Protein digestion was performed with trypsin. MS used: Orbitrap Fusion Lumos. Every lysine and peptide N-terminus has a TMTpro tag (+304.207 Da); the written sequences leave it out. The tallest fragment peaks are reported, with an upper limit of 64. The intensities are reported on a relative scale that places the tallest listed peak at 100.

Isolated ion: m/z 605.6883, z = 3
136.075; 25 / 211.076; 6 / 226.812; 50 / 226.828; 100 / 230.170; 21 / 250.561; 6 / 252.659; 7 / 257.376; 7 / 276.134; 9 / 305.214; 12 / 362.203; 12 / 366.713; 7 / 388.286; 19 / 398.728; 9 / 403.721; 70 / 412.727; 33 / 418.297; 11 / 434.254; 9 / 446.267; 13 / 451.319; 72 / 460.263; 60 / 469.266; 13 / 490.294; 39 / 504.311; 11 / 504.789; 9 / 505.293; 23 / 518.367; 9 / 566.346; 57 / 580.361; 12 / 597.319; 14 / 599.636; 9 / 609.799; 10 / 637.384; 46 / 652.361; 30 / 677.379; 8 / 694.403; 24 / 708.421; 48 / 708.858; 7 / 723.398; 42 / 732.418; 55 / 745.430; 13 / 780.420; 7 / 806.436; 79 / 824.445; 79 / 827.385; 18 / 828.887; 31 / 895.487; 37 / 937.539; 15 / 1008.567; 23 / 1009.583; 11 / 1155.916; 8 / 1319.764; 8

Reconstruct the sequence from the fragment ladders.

Precursor m/z = 605.6883, charge = 3+, neutral mass = 1814.043 Da.

Take water plus a proton (19.018) as the start and read the y series from the C-terminus:
y1 451.319: +432.301 = K(+304.21)
y2 566.346: +115.027 = D
y3 637.384: +71.038 = A
y4 708.421: +71.037 = A
Remainder from the last y ion to MH+: 1106.63 = a stretch that the mass alone does not identify

We read the b series from the N-terminus, starting from a proton (1.007):
b1 434.254: +433.247 = E with the terminal +304.21
b2 505.293: +71.039 = A
b3 652.361: +147.068 = F
b4 723.398: +71.037 = A
b5 824.445: +101.047 = T
b7 1008.567: +184.122 = possibly A + L/I (order not shown)

Across the two ladders, b 1008.567 to the complement of y 708.421: 99.07 = V

Combined: EAFAT[gap 184.122]VAADK. These steps give only the mass of each gap.

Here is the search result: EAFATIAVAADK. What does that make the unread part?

184.122: IA, 184.121 by calculation
Calculated mass 1814.043 Da; observed 1814.043 Da.

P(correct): 0.99
Fragment matches: tag ion (305.214) | b1 (434.254) | y1 (451.319) | b2 (505.293) | y2 (566.346) | y3 (637.384) | b3 (652.361) | y4 (708.421) | b4 (723.398) | b5-H2O (806.436) | b5 (824.445) | b7 (1008.567)